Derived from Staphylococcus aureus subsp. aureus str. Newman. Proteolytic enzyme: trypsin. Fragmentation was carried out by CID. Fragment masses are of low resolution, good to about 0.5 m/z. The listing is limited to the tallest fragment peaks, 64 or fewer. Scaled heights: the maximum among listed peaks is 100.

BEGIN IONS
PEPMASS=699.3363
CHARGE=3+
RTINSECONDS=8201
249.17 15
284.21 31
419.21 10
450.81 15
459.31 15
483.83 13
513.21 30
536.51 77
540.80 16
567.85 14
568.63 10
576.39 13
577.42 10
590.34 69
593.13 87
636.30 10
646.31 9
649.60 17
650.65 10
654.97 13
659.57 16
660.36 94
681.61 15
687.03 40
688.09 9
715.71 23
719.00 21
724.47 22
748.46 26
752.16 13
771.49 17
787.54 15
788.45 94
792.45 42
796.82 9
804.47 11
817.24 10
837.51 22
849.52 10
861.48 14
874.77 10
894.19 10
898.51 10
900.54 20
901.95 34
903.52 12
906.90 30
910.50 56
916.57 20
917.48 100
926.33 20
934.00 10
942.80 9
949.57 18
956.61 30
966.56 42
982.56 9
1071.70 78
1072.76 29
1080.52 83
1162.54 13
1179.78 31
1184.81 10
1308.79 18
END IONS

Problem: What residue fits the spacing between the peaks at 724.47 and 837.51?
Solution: The match is leucine or isoleucine (L/I): gap 113.04, residue mass 113.08.

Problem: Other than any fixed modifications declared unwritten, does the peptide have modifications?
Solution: Yes. Present: a heavy SILAC label on R17.

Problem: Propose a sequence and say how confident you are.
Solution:
1. YIADNFLENVEQFNDVR[+10.0083] - 0.99

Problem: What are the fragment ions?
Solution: [(249.17, "a2"), (284.21, "y2"), (459.31, "y7 2+"), (483.83, "b8 2+"), (513.21, "y4"), (540.80, "b9 2+"), (590.34, "b10 2+"), (654.97, "b11 2+"), (660.36, "y5"), (687.03, "y11 2+"), (719.00, "b12 2+"), (724.47, "b6"), (788.45, "y6"), (792.45, "b13 2+"), (837.51, "b7"), (849.52, "b14 2+"), (906.90, "b15 2+"), (910.50, "y15 2+"), (917.48, "y7"), (956.61, "b16 2+"), (966.56, "b8"), (1080.52, "b9"), (1308.79, "b11")]

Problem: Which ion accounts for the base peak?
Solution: What appears at m/z 917.48 is y7, namely the last 7 residues (EQFNDVR), charge 1+.

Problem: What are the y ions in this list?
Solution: y2, y4, y5, y6, y7, y11 and y15.

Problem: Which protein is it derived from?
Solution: Purine nucleoside phosphorylase DeoD-type (deoD, A0A0H3K9T7), residues 30 to 46.

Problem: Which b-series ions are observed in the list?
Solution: b6, b7, b8, b9, b10, b11, b12, b13, b14, b15 and b16.